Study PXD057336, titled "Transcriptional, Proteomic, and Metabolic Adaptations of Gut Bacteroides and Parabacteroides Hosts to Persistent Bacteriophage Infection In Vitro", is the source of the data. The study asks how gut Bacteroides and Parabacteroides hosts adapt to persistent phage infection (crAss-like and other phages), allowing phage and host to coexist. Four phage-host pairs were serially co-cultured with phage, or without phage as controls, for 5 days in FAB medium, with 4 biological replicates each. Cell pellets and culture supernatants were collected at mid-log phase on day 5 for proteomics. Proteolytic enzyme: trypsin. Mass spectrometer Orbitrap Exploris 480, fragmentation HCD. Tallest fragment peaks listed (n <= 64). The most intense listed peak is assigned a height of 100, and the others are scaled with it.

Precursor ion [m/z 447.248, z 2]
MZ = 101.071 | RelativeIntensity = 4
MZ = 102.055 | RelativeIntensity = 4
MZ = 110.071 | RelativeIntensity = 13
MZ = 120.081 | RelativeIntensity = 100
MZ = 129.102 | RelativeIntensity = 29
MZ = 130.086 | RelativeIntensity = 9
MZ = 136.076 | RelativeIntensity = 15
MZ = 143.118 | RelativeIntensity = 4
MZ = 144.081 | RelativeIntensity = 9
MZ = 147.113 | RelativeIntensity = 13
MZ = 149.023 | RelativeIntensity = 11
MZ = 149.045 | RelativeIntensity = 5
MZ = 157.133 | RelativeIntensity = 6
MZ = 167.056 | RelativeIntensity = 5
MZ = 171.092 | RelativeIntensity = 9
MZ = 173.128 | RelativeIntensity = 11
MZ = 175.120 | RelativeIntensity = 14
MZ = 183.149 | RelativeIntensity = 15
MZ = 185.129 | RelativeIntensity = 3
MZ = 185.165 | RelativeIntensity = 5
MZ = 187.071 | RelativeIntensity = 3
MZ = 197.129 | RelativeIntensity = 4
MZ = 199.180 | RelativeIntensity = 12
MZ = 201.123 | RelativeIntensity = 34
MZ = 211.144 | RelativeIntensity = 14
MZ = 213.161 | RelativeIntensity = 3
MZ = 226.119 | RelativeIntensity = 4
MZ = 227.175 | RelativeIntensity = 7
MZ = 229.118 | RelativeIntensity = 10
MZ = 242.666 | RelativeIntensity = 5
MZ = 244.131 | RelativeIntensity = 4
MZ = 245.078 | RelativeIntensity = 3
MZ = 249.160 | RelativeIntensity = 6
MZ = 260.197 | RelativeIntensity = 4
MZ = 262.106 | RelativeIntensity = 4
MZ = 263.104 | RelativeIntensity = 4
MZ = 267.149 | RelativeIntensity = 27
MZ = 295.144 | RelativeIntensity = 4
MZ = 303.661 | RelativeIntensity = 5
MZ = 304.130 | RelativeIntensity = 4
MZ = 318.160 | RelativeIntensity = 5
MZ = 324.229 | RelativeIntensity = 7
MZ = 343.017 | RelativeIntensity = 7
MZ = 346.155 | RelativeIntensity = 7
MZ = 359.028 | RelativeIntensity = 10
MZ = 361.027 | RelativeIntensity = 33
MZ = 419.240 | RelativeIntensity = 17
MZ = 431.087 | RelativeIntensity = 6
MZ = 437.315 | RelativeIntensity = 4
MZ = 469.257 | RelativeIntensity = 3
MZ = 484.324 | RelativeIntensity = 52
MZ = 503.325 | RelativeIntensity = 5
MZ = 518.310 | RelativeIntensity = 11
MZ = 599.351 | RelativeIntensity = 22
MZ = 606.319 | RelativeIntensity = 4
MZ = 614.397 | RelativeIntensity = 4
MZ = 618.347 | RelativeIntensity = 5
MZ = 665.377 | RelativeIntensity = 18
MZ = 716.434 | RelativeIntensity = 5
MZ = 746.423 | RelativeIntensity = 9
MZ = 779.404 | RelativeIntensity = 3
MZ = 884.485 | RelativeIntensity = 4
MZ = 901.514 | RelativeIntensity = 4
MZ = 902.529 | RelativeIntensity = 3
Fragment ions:
  175.120 y1 +R
  419.240 y3 +PF
  518.310 y4 +V
  665.377 y5 +F
  229.118 b2 +DL
  201.123 a2
  120.081 imm. F
Call: DLFVPFR
Assignment confidence: 60%
Next best: FFDPVLR, probability 5%
More than one sequence is compatible with the scan.
Measured neutral mass: 892.481 Da